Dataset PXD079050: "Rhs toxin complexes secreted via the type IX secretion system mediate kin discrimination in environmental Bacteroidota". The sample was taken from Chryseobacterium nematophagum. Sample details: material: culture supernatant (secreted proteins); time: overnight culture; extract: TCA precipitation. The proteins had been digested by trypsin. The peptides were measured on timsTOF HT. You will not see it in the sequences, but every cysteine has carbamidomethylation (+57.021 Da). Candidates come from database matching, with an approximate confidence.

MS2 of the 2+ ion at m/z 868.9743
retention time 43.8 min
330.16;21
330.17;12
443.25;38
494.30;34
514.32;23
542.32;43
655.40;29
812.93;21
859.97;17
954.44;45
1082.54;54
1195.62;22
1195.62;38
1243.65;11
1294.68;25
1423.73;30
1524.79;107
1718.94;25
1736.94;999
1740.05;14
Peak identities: {"b4": 443.25, "y4": 494.30, "a5": 514.32, "b5": 542.32, "b6": 655.40, "prec-18^2": 859.97, "y8": 954.44, "y9": 1082.54, "y10": 1195.62, "b11": 1243.65, "y11": 1294.68, "y12": 1423.73, "y13": 1524.79, "prec": 1736.94}
Peptide: LVTEVIKSEEDSFLK (99%)
Mods: none
Formula: C78H129N17O27
Calculated mass: 1735.9244 Da
Error: +5.6 ppm
Explained intensity: 93%
Cleavages seen: 7 of 14
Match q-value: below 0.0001
Source protein: Alanine--tRNA ligase (alaS, A0A3M7TJX7)
Protein positions: 360-374
Measured neutral mass: 1735.934 Da
Order not shown by the fragments: L1-V2, S8-D11, S12-K15